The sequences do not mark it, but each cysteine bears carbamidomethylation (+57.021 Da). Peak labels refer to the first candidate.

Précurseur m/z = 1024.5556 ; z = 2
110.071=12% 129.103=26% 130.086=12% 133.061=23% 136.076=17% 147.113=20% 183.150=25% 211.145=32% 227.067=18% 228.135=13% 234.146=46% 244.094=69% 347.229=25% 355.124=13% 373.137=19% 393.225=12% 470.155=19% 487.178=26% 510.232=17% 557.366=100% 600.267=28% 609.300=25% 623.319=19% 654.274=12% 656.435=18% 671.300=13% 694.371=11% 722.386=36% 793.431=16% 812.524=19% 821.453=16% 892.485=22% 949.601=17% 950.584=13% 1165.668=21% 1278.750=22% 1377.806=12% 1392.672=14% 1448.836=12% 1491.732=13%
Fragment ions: y1+ at 147.11; y2+ at 234.15; y3+ at 347.23; y5+ at 557.37; y6+ at 656.44; y8+ at 812.52; y11+ at 1165.67; y12+ at 1278.75; y13+ at 1377.81; y14+ at 1448.84; b2+ at 244.09; b3+ at 373.14; b4+ at 487.18; b5+ at 600.27; b6+ at 671.30; b13+ at 1392.67; b14+ at 1491.73; y1-H2O+ at 129.10; y1-NH3+ at 130.09; b2-NH3+ at 227.07; b3-H2O+ at 355.12; b4-NH3+ at 470.16; b6-NH3+ at 654.27; internal-PL-CO at 183.15; internal-PL at 211.15; internal-NL at 228.14; internal-HGVV at 393.23; imm. H at 110.07
Best candidate: DQENLAVITDHGVVPLLSK
Match probability: 99%
Modified residues: none; Share of listed intensity explained: 74%; Backbone bonds with an ion: 13 of 18

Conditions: The sample material stems from Homo sapiens. Recorded for this sample: material: ejaculated spermatozoa. Protease used: trypsin. The peptide ions were fragmented by HCD.